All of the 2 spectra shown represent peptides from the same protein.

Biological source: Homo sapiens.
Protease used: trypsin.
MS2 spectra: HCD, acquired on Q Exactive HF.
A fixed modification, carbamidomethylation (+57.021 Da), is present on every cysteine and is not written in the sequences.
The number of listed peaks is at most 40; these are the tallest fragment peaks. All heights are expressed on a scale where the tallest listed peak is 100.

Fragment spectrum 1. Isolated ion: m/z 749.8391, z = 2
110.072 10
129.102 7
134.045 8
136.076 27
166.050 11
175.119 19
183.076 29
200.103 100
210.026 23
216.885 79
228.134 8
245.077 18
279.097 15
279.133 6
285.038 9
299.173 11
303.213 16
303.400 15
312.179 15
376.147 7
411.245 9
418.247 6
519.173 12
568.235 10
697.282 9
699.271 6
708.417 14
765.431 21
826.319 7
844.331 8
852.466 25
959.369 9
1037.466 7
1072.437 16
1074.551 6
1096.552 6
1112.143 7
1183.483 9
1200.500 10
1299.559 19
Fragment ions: y1 +D at 134.045 | y7 at 844.331 | y8 +D at 959.369 | y9 +L at 1072.437 | y10 +Q at 1200.500 | y11 +V at 1299.559 | b2 +AQ at 200.103 | b3 +V at 299.173 | y2-18 at 245.077 | y7-18 at 826.319 | y10-17 at 1183.483 | b2-17 at 183.076 | imm H at 110.072
Best match: AQVQLDSDHLEED [0.99]

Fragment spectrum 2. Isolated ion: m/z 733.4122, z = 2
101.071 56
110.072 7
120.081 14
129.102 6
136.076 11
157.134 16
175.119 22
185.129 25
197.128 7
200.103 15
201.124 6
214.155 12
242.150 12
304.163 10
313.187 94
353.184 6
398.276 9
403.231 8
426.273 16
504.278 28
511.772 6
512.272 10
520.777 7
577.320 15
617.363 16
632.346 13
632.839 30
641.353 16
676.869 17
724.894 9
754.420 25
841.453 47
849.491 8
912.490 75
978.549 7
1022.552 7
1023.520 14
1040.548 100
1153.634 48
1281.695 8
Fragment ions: y1 +R at 175.119 | y2 +E at 304.163 | y3 +V at 403.231 | y4 +T at 504.278 | y5 +I at 617.363 | y6 +H at 754.420 | y7 +S at 841.453 | y8 +A at 912.490 | y9 +Q at 1040.548 | y9^2 at 520.777 | y10 +I at 1153.634 | y10^2 at 577.320 | y11 +Q at 1281.695 | y11^2 at 641.353 | y12^2 +A at 676.869 | b2 +LA at 185.129 | b3 +Q at 313.187 | b4 +I at 426.273 | y9-17 at 1023.520 | y9-18^2 at 511.772 | y11-18^2 at 632.346 | y11-17^2 at 632.839 | a2 at 157.134 | a4 at 398.276 | prec-17^2 at 724.894 | AQ internal at 200.103 | TV internal at 201.124 | QI-28 internal at 214.155 | QI internal at 242.150 | imm Q at 101.071 | imm H at 110.072
Best match: LAQIQASHITVER [0.99]

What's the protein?
Neurofilament medium polypeptide (NEFM, P07197).

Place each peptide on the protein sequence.
AQVQLDSDHLEED (169-181), LAQIQASHITVER (246-258).

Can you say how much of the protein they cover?
Of 916 residues, they cover 26 (3%).